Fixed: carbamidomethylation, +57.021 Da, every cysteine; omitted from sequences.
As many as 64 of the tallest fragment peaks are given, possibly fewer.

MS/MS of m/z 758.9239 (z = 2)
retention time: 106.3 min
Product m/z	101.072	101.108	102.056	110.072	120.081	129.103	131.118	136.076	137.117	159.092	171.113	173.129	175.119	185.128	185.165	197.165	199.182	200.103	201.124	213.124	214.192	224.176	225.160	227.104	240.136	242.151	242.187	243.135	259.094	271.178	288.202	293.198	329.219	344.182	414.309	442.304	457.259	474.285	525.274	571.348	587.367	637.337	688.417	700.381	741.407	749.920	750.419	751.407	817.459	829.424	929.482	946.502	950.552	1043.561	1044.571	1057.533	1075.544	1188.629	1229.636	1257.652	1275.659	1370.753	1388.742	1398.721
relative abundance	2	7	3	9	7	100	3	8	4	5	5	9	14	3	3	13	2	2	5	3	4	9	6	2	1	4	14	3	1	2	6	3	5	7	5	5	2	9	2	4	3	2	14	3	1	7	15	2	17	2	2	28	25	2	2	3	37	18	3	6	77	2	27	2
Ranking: {"KLSLEEETLWLR": "99%"}
Modified residues: none
Theoretical neutral mass: 1515.8297 Da
Mass error: +2.3 ppm
Protein's organism: Homo sapiens
Observed mass: 1515.833 Da
Peak identities: 101.108 is a1; 102.056 is imm(E); 159.092 is imm(W); 173.129 is int. LS-28; 175.119 is y1; 201.124 is int. LS; 214.192 is a2; 224.176 is b2-18; 225.160 is b2-17; 242.187 is b2; 243.135 is int. LE; 259.094 is int. EE; 271.178 is y2-17; 288.202 is y2; 329.219 is b3; 344.182 is int. ETL; 414.309 is a4; 442.304 is b4; 457.259 is y3-17; 474.285 is y3; 571.348 is b5; 587.367 is y4; 688.417 is y5; 749.920 is parent-18(2+); 817.459 is y6; 829.424 is b7; 929.482 is y7-17; 946.502 is y7; 1043.561 is b9; 1044.571 is b9 iso1; 1057.533 is y8-18; 1075.544 is y8; 1188.629 is y9; 1229.636 is b10; 1257.652 is y10-18; 1275.659 is y10; 1388.742 is y11

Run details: Taxonomy: Homo sapiens. Experimental condition: material: cultured cells; method: SILAC triplex (light, medium, heavy), Q Exactive HCD DDA; mixed cell types: embryonic stem cells, embryonic stem cell-derived MSC, bone marrow-derived MSC; extract: cytosolic protein fraction; fraction: 3. The peptides come from proteins digested with trypsin. Fragmentation = HCD.